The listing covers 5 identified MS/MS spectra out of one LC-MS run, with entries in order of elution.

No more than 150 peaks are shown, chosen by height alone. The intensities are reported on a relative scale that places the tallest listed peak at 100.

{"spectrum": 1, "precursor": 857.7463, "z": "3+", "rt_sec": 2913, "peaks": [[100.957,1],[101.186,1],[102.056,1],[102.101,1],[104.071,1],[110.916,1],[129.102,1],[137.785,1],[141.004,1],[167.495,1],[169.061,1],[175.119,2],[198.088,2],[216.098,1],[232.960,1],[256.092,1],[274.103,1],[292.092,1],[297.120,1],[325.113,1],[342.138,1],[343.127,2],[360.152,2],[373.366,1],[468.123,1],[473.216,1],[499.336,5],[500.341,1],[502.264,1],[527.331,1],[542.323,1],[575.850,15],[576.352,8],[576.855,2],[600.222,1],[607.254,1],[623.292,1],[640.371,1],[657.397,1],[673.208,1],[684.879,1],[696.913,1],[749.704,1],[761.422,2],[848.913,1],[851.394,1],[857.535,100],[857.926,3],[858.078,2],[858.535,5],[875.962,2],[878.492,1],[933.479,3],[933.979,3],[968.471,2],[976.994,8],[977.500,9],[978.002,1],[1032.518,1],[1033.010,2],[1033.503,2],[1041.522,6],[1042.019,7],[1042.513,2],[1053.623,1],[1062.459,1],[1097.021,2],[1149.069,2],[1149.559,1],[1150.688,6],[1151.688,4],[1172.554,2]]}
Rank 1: EGSSQESDNDELEPPLKTDKPVR as its M+1 isotope
Certainty: 0.99
Share of listed intensity explained: 44% | Bonds covered: 12 of 22
Labelled peaks: y10^2 575.850; y17^2 iso1 977.500; y10^2 iso1 576.352; y17^2 976.994; y18^2 iso1 1042.019; y10 1150.688; y18^2 1041.522; y4 499.336; y10 iso1 1151.688; y16^2 iso1 933.979; y16^2 933.479; y15^2 875.962; y1 175.119; y19-NH3^2 1097.021; y18^2 iso2 1042.513; y18-NH3^2 iso1 1033.503; y13^2 761.422; GSSQ internal 360.152; SQ-H2O internal 198.088; y20^2 1149.069; y18-NH3^2 1033.010; b4-H2O 343.127; y17-NH3^2 968.471; y10^2 iso2 576.855; y17^2 iso2 978.002; y9 1053.623; y9^2 527.331; a1 102.056; prec-H2O^3 851.394; SQ internal 216.098; y11^2 640.371; y4 iso1 500.341; b6-H2O 600.222; y18-H2O^2 1032.518; y12^2 696.913; b3-H2O 256.092; b3 274.103; b2-H2O 169.061

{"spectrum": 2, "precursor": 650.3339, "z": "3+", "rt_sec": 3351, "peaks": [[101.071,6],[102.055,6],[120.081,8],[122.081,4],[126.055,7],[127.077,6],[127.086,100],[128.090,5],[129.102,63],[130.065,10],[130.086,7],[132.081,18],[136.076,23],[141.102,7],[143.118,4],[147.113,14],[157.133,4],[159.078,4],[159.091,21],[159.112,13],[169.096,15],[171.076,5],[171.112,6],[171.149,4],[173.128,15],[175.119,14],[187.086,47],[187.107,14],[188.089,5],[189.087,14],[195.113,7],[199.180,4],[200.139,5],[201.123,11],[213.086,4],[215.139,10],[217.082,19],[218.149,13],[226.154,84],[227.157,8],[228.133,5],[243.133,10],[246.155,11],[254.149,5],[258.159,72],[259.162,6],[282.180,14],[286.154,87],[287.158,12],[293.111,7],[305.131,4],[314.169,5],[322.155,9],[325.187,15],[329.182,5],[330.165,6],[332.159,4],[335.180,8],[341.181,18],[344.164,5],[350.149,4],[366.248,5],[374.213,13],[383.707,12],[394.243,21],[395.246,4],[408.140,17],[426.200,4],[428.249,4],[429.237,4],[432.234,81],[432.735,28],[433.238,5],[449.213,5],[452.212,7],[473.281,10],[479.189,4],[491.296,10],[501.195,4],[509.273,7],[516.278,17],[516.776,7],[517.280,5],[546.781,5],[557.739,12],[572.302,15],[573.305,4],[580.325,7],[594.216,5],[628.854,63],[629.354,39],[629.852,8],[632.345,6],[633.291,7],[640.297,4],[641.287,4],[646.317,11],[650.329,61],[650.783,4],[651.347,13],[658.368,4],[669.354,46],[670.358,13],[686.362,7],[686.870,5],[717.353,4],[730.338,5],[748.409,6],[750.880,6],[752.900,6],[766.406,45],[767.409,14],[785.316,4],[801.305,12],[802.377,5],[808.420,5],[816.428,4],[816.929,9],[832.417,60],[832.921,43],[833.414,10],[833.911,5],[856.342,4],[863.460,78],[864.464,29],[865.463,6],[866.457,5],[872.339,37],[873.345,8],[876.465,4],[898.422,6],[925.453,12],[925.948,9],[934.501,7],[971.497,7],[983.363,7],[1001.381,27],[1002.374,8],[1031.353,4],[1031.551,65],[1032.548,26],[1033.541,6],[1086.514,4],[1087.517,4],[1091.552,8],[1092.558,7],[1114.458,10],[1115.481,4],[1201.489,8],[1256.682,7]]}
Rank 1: VWYEDPKPAPPPPQEAK
Certainty: 0.99
Share of listed intensity explained: 66% | Bonds covered: 14 of 16
Labelled peaks: b2 286.154; PK internal 226.154; y8^2 432.234; y8 863.460; a2 258.159; y10 1031.551; y12^2 628.854; y1-H2O 129.102; prec^3 650.329; y15^2 832.417; y6 669.354; y7 766.406; y15^2 iso1 832.921; y12^2 iso1 629.354; y8 iso1 864.464; y8^2 iso1 432.735; y10 iso1 1032.548; imm(Y) 136.076; PKPA internal 394.243; imm(W) 159.091; DPK internal 341.181; YED internal 408.140; y10^2 516.278; y5 572.302; PA internal 169.096; y1 147.113; y7 iso1 767.409; y2 218.149; y6 iso1 670.358; b2 iso1 287.158; y7^2 383.707; y16^2 925.453; y2-NH3 201.123; PPPPQE internal 646.317; PKPAP internal 491.296; WY-CO internal 322.155; y16^2 iso1 925.948; y12^2 iso2 629.852; PK internal iso1 227.157; y6^2 335.180; y13^2 686.362; PA-CO internal 141.102; YE internal 293.111; PPQE internal 452.212; y9 934.501; y12 1256.682; y10^2 iso1 516.776; y1-NH3 130.086; PP internal 195.113; y11^2 580.325; a2 iso1 259.162; y8 iso2 865.463; y3-NH3 330.165; y14^2 750.880; imm(E) 102.055; imm(Q) 101.071; b3 449.213; WYED internal 594.216; y10^2 iso2 517.280; y13^2 iso1 686.870; y8^2 iso2 433.238; y2-H2O 200.139; y3-H2O 329.182; b9 1086.514; WY internal 350.149; PKPA internal iso1 395.246; PQEA internal 426.200; b9 iso1 1087.517; y5 iso1 573.305; DP internal 213.086; WYE internal 479.189

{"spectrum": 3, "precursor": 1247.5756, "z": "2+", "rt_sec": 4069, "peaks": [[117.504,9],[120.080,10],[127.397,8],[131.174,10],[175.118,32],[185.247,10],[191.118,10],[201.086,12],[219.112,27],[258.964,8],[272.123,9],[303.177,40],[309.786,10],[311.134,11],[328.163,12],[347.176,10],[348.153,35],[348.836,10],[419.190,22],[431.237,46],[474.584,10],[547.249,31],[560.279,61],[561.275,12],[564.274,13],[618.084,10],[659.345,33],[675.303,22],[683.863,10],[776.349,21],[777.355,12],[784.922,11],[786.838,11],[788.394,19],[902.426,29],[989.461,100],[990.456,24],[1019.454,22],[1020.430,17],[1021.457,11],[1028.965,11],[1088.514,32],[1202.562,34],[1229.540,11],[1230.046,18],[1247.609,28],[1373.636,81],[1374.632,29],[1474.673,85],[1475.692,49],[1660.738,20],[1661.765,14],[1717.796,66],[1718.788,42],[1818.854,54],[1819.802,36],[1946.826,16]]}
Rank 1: FAEAQQTGWTGNNVSNEVEQQR as its M+1 isotope
Certainty: 0.99
Share of listed intensity explained: 73% | Bonds covered: 19 of 21
Labelled peaks: y8 989.461; y13 1474.673; y12 1373.636; y15 1717.796; y4 560.279; y16 1818.854; y3 431.237; y15 iso1 1718.788; y2 303.177; b3 348.153; y10 1202.562; y5 659.345; y9 1088.514; y1 175.118; b5 547.249; y7 902.426; y12 iso1 1374.632; b2 219.112; b9 1019.454; b4 419.190; b6 675.303; b7 776.349; y14 1660.738; y6 788.394; AQQ internal 328.163; AE internal 201.086; b7 iso1 777.355; y18-H2O^2 1028.965; imm(F) 120.080; a2 191.118; AEA internal 272.123

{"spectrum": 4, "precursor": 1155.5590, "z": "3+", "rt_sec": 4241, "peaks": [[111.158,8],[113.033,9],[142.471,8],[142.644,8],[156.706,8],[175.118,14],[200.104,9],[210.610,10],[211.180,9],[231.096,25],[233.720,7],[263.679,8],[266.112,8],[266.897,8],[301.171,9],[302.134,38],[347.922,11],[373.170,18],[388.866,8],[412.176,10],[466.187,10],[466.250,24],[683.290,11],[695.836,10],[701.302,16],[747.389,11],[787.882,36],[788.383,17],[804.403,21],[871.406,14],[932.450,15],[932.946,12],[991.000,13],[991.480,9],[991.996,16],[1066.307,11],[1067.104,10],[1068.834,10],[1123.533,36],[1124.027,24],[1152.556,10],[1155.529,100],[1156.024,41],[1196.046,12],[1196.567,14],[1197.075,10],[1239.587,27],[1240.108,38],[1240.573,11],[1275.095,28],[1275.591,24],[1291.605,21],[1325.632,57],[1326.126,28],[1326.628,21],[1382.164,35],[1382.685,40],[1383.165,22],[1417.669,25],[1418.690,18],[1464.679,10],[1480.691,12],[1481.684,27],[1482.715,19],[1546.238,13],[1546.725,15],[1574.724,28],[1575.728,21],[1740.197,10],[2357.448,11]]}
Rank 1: TEAAEQALTASSAQQLSTTPSVTSGNQGPPSPGHR as its M+1 isotope
Certainty: 0.90
Share of listed intensity explained: 47% | Bonds covered: 17 of 34
Labelled peaks: y27^2 1325.632; b3 302.134; y16^2 787.882; y28^2 1382.164; y27^2 iso1 1326.126; y16 1574.724; y26^2 1275.095; y25^2 1239.587; y29^2 1417.669; b2 231.096; y26^2 iso1 1275.591; y4 466.250; y8 804.403; y27^2 iso2 1326.628; y16 iso1 1575.728; y13 1291.605; b4 373.170; y16^2 iso1 788.383; b7 701.302; y19^2 932.450; y1 175.118; y31^2 1546.238; y19^2 iso1 932.946; b7-H2O 683.290; y7 747.389; y14^2 695.836; y23^2 1152.556; QA internal 200.104

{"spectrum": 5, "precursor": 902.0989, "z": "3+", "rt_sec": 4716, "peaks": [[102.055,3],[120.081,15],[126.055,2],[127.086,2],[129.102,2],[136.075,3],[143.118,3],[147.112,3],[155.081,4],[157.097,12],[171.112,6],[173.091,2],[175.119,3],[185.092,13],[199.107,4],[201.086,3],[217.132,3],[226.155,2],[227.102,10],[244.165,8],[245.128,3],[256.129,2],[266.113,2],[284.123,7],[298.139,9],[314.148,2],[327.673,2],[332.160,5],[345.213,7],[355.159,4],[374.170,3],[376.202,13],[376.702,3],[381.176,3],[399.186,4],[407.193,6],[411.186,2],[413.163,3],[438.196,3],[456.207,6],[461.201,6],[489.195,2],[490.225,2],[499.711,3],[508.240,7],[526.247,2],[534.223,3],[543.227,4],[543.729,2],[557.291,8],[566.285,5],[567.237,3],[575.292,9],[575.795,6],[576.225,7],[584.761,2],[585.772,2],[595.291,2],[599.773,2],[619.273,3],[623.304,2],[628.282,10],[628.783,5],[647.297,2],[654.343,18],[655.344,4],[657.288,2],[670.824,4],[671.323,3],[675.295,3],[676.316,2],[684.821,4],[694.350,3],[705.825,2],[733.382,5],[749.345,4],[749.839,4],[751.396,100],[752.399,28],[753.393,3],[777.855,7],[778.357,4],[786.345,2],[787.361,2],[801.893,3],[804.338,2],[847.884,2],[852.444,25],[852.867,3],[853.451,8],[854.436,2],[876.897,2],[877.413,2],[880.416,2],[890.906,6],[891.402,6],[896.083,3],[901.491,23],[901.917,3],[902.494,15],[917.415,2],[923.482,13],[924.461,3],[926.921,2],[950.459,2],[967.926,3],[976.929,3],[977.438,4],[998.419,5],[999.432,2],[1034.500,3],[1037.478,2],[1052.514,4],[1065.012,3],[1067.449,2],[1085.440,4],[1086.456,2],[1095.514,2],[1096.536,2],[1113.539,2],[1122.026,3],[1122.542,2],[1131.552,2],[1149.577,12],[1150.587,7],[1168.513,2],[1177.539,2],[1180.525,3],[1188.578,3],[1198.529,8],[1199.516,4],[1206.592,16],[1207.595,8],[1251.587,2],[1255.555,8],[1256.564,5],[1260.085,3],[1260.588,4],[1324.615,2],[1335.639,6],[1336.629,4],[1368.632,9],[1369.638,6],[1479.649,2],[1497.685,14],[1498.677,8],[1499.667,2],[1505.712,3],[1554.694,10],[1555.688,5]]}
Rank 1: SPFEDVEGHSLGLEGPEATPPPDTPK as its M+1 isotope
Certainty: 0.99
Share of listed intensity explained: 79% | Bonds covered: 22 of 25
Labelled peaks: y7 751.396; y7 iso1 752.399; y8 852.444; y6 654.343; y12 1206.592; imm(F) 120.081; b14 1497.685; b2 185.092; y7^2 376.202; y9 923.482; a2 157.097; y11 1149.577; b15 1554.694; PE internal 227.102; b12^2 628.282; b13 1368.632; y11^2 575.292; PEA internal 298.139; y12 iso1 1207.595; y8 iso1 853.451; b12 1255.555; b11 1198.529; b14 iso1 1498.677; y2 244.165; y5 557.291; EGP internal 284.123; b15^2 777.855; b5 576.225; y11 iso1 1150.587; PPPDT internal 508.240; y3 345.213; y11^2 iso1 575.795; b17^2 890.906; b17^2 iso1 891.402; b4 461.201; y13 1335.639; PPPD internal 407.193; LG internal 171.112; b13 iso1 1369.638; b12 iso1 1256.564; y7-H2O 733.382; b9 998.419; b3 332.160; b12^2 iso1 628.783; y11-H2O^2 566.285; b15 iso1 1555.688; GP internal 155.081; GPEA internal 355.159; y10 1052.514; y24^2 iso1 1260.588; PEAT internal 399.186; b13^2 684.821; b14^2 749.345; b10 1085.440; b10^2 543.227; y6 iso1 655.344; b15^2 iso1 778.357; TP internal 199.107; b9^2 499.711; b19-H2O^2 967.926; prec-NH3^3 896.083; PFE internal 374.170; EA internal 201.086; y1 147.112; imm(E) 102.055; b12-H2O^2 619.273; y22^2 1122.026; EGPE internal 413.163; b10-H2O^2 534.223; y12-H2O 1188.578; PF-CO internal 217.132; PF internal 245.128; y7^2 iso1 376.702; y10-H2O 1034.500; b11-H2O 1180.525; LG-CO internal 143.118; b6 675.295; y24^2 1260.085; GP-CO internal 127.086; y12-NH3^2 595.291; y1-H2O 129.102; PPDT internal 411.186; b7 804.338; b11^2 599.773; a6 647.297; PFED internal 489.195; b18-H2O^2 917.415; b10-H2O 1067.449; y2-H2O 226.155; b6-H2O 657.288; AT internal 173.091; y11-H2O 1131.552; b10^2 iso1 543.729; y6^2 327.673; b3-H2O 314.148; EGP-H2O internal 266.113

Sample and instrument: Sample species: Marchantia polymorpha. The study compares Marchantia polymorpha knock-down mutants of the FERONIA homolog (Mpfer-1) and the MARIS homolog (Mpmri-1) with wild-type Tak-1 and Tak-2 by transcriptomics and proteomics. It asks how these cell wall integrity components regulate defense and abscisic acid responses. Sample conditions: run type: fraction series; material: thallus with rhizoids; pooled conditions: Tak-1, Tak-2, Mpfer-1, Mpmri-1; extract: strong cation exchange fractionation; fraction: SCX fraction 6. Peptides were generated by digestion with trypsin. Note that the data were acquired on Q Exactive Plus with HCD fragmentation.